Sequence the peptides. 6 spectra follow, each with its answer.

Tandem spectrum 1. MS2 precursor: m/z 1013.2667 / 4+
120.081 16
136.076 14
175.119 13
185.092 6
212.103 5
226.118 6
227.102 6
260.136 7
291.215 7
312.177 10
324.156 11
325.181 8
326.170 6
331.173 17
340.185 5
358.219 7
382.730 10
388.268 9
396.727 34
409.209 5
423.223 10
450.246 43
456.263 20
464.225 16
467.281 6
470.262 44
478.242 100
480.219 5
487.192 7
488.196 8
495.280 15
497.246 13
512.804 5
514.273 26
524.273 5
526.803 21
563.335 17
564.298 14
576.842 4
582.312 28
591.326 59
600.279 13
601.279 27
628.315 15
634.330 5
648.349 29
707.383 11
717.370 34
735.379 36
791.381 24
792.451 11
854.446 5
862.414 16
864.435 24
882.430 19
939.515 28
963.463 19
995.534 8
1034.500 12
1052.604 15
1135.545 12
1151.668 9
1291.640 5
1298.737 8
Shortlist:
- [iTRAQ4plex]-NVHSPLFLVFPPEVTTQEYQTTELTATAYNPQNR: confident, 99%
Calculated mass: 4049.0292 Da
Order not shown by the fragments: N1-V2, P11-L24, P31-N33
Fragment ions: immonium F 120.081; immonium Y 136.076; y1 175.119; internal SP 185.092; internal NP 212.103; internal PQ 226.118; internal PE 227.102; internal PPE 324.156; internal PEV 326.170; b5(2+) 340.185; b2 358.219; b6(2+) 396.727; internal PPEV 423.223; a3 467.281; b7(2+) 470.262; b3 495.280; y4-NH3 497.246; y4 514.273; internal PPEVT 524.273; b8(2+) 526.803; b4-H2O 564.298; b4 582.312; y5 628.315; y6 791.381; b6 792.451; y7 862.414; b7 939.515; y8 963.463; y9 1034.500; b8 1052.604; y10 1135.545; b9 1151.668; b10 1298.737

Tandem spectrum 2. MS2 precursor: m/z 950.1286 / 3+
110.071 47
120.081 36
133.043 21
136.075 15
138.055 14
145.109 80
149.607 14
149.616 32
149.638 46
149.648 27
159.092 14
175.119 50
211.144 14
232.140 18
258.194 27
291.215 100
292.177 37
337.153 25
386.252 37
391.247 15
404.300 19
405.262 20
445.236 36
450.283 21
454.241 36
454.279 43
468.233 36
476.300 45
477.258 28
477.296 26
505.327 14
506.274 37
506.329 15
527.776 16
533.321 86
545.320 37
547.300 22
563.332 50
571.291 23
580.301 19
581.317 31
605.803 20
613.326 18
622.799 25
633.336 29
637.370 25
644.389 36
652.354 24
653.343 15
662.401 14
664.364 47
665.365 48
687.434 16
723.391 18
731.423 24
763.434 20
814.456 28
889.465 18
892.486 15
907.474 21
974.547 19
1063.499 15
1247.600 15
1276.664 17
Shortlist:
- [iTRAQ4plex]-FVDFTSTQQGC[Carbamidomethyl]QEMAPMDLNLK[iTRAQ4plex]: probable, 90%
Calculated mass: 2847.3485 Da
Order not shown by the fragments: T5-A15, P16-N20
Fragment ions: immonium F 120.081; immonium C(cam) 133.043; cleaved tag 145.109; y1 291.215; b1 292.177; b2 391.247; y2 404.300; b3 506.274; y9-NH3(2+) 580.301; b4 653.343; y7 974.547

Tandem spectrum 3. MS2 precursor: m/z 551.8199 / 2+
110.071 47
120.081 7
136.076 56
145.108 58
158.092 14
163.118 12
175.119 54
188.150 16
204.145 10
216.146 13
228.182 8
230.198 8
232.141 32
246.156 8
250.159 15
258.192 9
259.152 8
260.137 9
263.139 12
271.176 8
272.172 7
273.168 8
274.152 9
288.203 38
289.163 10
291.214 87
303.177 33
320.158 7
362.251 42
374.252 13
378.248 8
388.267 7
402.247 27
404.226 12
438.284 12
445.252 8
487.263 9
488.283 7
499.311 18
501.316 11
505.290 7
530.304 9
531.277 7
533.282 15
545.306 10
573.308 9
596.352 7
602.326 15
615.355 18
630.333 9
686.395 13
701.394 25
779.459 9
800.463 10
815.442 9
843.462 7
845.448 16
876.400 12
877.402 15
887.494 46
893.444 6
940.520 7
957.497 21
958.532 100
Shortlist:
- [iTRAQ4plex]-ASVVNAELR: confident, 99%
Calculated mass: 1101.6264 Da
Order not shown by the fragments: none
Fragment ions: cleaved tag 145.108; y1-NH3 158.092; y1 175.119; a1 188.150; b1 216.146; y2-NH3 271.176; y2 288.203; b2 303.177; a3 374.252; b3 402.247; y4 488.283; b4 501.316; y5 602.326; b5 615.355; b6 686.395; y6 701.394; y7 800.463; b7 815.442; y8 887.494

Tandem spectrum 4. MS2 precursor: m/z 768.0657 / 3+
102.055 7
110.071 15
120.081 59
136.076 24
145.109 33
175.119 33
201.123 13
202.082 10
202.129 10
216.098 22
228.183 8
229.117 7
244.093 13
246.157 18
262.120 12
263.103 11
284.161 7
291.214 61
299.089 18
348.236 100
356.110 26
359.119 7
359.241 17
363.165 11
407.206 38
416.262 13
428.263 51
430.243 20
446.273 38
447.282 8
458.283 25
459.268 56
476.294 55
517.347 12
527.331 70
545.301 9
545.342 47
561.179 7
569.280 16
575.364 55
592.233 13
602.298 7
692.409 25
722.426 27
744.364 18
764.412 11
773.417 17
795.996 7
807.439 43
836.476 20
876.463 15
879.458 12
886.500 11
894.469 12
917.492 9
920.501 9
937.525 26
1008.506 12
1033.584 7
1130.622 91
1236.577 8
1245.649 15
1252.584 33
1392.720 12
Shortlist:
- [iTRAQ4plex]-TLSVFDSNEDITNFVQGK[iTRAQ4plex]: confident, 99%
Calculated mass: 2301.1732 Da
Order not shown by the fragments: E9-D10
Fragment ions: immonium E 102.055; immonium F 120.081; cleaved tag 145.109; internal LS 201.123; internal SN 202.082; internal TN 216.098; internal DI 229.117; internal NE 244.093; b1 246.157; internal NF 262.120; internal FD 263.103; y1 291.214; y2 348.236; internal NED 359.119; b2 359.241; internal TNF 363.165; b3-H2O 428.263; b3 446.273; y3-H2O 458.283; y3-NH3 459.268; y3 476.294; a4 517.347; b4-H2O 527.331; b4 545.342; y4 575.364; b5 692.409; y5 722.426; b6 807.439; y6 836.476; b7-H2O 876.463; b7 894.469; y7-NH3 920.501; y7 937.525; b8 1008.506; y8-NH3 1033.584; b10 1252.584

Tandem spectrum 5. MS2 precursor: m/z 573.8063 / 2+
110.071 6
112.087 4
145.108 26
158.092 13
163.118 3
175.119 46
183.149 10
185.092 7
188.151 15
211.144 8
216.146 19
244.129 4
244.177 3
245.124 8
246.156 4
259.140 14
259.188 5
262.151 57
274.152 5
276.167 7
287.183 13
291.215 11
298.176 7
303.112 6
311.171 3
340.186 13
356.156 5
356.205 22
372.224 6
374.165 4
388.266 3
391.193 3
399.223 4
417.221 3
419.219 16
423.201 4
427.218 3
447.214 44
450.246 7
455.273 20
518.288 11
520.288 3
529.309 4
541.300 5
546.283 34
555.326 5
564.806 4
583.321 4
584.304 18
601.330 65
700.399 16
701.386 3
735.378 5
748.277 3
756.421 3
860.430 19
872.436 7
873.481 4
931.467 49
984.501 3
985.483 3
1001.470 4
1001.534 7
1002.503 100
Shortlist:
- [iTRAQ4plex]-AAC[Carbamidomethyl]VPIESR: confident, 99%
Calculated mass: 1145.5985 Da
Order not shown by the fragments: P5-I6
Fragment ions: immonium R-NH3 112.087; cleaved tag 145.108; y1-NH3 158.092; y1 175.119; internal PI-CO 183.149; a1 188.151; internal PI 211.144; b1 216.146; y4-NH3(2+) 244.129; y2-NH3 245.124; a2 259.188; y2 262.151; b2 287.183; internal PIE 340.186; y3-NH3 374.165; y3 391.193; a3 419.219; internal PIES 427.218; b3 447.214; a4 518.288; b4 546.283; prec-H2O(2+) 564.806; y5-H2O 583.321; y5-NH3 584.304; y5 601.330; y6 700.399; b6 756.421; y7 860.430; y8 931.467

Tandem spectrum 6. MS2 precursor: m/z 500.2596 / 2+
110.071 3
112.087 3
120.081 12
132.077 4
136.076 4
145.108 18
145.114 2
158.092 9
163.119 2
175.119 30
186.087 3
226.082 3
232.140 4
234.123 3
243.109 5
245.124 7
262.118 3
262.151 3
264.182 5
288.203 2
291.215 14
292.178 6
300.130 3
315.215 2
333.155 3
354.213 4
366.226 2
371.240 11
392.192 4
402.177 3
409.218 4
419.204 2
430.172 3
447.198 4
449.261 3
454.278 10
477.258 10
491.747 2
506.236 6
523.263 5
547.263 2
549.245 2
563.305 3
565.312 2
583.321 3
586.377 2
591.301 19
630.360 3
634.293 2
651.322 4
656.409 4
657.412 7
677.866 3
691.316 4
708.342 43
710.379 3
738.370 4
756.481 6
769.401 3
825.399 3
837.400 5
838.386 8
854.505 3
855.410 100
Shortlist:
- [iTRAQ4plex]-FGQNFSR: confident, 99%
Calculated mass: 998.5056 Da
Order not shown by the fragments: none
Fragment ions: immonium R-NH3 112.087; immonium F 120.081; cleaved tag 145.108; y1-NH3 158.092; y1 175.119; y2-NH3 245.124; y2 262.151; a1 264.182; b1 292.178; internal GQN 300.130; y3-NH3 392.192; y3 409.218; internal GQNF 447.198; a3 449.261; b3 477.258; prec-NH3(2+) 491.747; y4-NH3 506.236; y4 523.263; a4 563.305; b4 591.301; y5-NH3 634.293; y5 651.322; y6-NH3 691.316; y6 708.342; a5 710.379; b5 738.370; b6 825.399

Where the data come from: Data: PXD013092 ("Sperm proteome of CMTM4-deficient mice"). The sample under study is from Mus musculus. Conditions of this sample: material: sperm; itraq mix: Cmtm4 knockout and wild type. Enzyme: trypsin. Acquisition was done on Q Exactive.